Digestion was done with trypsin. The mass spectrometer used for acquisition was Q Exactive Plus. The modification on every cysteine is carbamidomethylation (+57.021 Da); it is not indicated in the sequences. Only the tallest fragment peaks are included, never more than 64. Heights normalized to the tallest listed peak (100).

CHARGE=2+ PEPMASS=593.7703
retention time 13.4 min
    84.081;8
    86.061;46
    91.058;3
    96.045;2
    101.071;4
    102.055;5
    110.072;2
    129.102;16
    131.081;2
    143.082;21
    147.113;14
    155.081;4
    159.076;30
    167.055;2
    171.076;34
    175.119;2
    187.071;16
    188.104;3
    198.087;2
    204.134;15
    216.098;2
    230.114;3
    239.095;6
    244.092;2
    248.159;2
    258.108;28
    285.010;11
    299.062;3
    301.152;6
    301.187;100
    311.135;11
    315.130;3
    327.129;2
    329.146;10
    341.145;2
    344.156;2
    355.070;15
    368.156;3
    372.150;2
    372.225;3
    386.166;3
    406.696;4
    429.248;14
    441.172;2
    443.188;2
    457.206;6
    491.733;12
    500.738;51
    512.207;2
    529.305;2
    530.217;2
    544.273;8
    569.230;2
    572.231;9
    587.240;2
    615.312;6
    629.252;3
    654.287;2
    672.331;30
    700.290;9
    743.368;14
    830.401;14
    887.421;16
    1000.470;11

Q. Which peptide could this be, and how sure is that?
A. GEP[+15.9949]GSAGADGAPGK (prob. 90%)

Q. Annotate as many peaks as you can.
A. 147.113 -> y1, 204.134 -> y2, 301.187 -> y3, 372.225 -> y4, 429.248 -> y5, 544.273 -> y6, 615.312 -> y7, 672.331 -> y8, 743.368 -> y9, 830.401 -> y10, 887.421 -> y11, 1000.470 -> y12, 500.738 -> y12++, 187.071 -> b2, 572.231 -> b7, 129.102 -> y1-H2O, 406.696 -> y10-H2O++, 491.733 -> y12-H2O++, 159.076 -> a2, 143.082 -> internal P[+15.9949]G-CO, 155.081 -> internal PG, 171.076 -> internal P[+15.9949]G, 198.087 -> internal GSA-H2O, 216.098 -> internal GSA, 244.092 -> internal GAD, 258.108 -> internal P[+15.9949]GS, 315.130 -> internal AGAD, 329.146 -> internal P[+15.9949]GSA, 341.145 -> internal DGAP, 386.166 -> internal P[+15.9949]GSAG, 457.206 -> internal P[+15.9949]GSAGA, 84.081 -> imm(K-NH3), 102.055 -> imm(E)

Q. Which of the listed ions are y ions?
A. y1, y2, y3, y4, y5, y6, y7, y8, y9, y10, y11 and y12.